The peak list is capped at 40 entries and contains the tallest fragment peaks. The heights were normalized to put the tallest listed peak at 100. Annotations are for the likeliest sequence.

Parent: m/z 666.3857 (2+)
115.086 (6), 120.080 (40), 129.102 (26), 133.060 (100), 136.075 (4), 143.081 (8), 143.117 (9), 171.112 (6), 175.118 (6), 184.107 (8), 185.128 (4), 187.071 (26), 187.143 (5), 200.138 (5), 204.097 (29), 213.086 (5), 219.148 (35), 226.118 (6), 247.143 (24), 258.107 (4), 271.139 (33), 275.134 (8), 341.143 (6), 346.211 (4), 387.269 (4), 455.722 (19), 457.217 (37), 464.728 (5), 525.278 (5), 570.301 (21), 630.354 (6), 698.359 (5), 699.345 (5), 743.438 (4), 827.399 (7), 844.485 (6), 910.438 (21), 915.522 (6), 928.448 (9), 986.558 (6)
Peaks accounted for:
m/z 120.08: Imm-F
m/z 175.12: y1
m/z 219.15: a2
m/z 247.14: b2
m/z 346.21: b3
m/z 387.27: y3
m/z 630.35: y5
m/z 743.44: y6
m/z 844.49: y7
m/z 915.52: y8
m/z 986.56: y9
Candidate peptides: {"FVVAATLQDVIR": "95%"}
Chemical formula: C61H102N16O17
Monoisotopic mass: 1330.7609 Da
Mass error: -3.0 ppm
Share of listed intensity explained: 25%
Bond coverage: 8 of 11
Measured neutral mass: 1330.757 Da
Order not fixed by the main ion series: F1-V2, Q8-D9, V10-I11

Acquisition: The digesting enzyme was trypsin. The fragments were produced by HCD.